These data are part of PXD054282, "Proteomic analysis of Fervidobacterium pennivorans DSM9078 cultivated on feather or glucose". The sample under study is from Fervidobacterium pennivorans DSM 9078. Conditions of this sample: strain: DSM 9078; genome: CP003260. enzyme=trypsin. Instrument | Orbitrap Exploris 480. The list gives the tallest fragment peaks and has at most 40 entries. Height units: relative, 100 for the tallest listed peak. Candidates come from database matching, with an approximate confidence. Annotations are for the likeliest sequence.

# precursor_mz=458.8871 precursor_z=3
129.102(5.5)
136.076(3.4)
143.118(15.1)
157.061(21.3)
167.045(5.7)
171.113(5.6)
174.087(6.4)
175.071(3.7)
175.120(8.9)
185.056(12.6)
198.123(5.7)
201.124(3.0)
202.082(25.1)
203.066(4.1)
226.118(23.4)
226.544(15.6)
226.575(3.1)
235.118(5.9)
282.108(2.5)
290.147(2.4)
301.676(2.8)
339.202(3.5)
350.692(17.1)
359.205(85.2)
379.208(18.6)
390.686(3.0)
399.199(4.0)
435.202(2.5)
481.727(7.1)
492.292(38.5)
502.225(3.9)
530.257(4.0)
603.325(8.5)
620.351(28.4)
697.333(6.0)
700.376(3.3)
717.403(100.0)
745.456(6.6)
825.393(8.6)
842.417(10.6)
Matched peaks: 175.12 [y1 +R], 435.20 [y3 +ME], 697.33 [y5 +YV], 825.39 [y6 +Q], 481.73 [y7++ +H], 530.26 [y8++ +P], 203.07 [b2 +SD], 185.06 [b2-H2O], 175.07 [a2], 136.08 [immonium Y]
Call: SDLPHQYVMER
Reliability: 90%
Next best: nothing close
Precursor mass error: -0.2 ppm | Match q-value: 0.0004 | Protein match: GTPase (Ferpe_0985, H9UC52) | Observed mass: 1373.639 Da | Specificity: one end was not made by the enzyme